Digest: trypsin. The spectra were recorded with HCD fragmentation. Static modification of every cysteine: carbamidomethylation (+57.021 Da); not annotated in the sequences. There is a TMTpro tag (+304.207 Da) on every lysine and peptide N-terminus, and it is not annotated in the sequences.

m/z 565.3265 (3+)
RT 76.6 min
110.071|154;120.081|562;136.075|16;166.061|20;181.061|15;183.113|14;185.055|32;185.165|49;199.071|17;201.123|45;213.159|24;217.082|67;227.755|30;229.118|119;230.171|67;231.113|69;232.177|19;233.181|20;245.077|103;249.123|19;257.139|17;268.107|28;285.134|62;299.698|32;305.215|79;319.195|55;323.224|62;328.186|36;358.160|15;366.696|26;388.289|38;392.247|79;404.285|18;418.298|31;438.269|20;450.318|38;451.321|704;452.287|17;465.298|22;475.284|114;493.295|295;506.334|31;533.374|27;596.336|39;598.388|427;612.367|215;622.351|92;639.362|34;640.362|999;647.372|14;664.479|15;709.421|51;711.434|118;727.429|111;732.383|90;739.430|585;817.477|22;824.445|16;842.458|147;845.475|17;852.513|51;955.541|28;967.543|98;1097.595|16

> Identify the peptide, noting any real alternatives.
STFVLDEFK
Reliability: 99%
Not ruled out: none in contention

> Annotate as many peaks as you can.
- 451.321: y1
- 598.388: y2
- 299.698: y2^2
- 727.429: y3
- 842.458: y4
- 955.541: y5
- 392.247: b1
- 493.295: b2
- 640.362: b3
- 739.430: b4
- 852.513: b5
- 967.543: b6
- 709.421: y3-18
- 824.445: y4-18
- 475.284: b2-18
- 622.351: b3-18
- 465.298: a2
- 612.367: a3
- 711.434: a4
- 185.165: int(VL-28)
- 201.123: int(LD-28)
- 213.159: int(VL)
- 217.082: int(DE-28)
- 229.118: int(LD)
- 231.113: int(TF-18)
- 245.077: int(DE)
- 249.123: int(TF)
- 328.186: int(VLD)
- 358.160: int(LDE)
- 120.081: immonium F
- 305.215: whole tag

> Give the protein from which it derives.
Elongation factor 1-gamma (EEF1G, P26641), residues 286 to 294.

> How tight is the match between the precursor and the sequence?
Referenced to the computed m/z of 565.3267, the error is -0.4 ppm.